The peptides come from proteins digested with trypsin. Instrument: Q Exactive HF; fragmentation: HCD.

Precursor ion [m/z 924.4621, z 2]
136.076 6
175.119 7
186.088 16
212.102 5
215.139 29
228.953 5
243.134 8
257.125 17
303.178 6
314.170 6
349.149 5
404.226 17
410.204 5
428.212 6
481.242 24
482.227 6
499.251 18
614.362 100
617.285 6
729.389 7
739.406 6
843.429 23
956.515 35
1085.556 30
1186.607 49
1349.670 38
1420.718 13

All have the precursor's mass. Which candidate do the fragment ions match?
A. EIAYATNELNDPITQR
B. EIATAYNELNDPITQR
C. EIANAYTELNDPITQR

Best fit: C
Matches among the b and y ions: 10 for A, 10 for B and 15 for C.

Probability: 0.99
Identified fragments:
immonium Y 136.076
y1 175.119
AN internal 186.088
a2 215.139
b2 243.134
ANA internal 257.125
y2 303.178
b3 314.170
NAY internal 349.149
y3 404.226
b4-H2O 410.204
b4 428.212
b5-H2O 481.242
b5-NH3 482.227
b5 499.251
y5 614.362
y6 729.389
y7 843.429
y8 956.515
y9 1085.556
y10 1186.607
y11 1349.670
y12 1420.718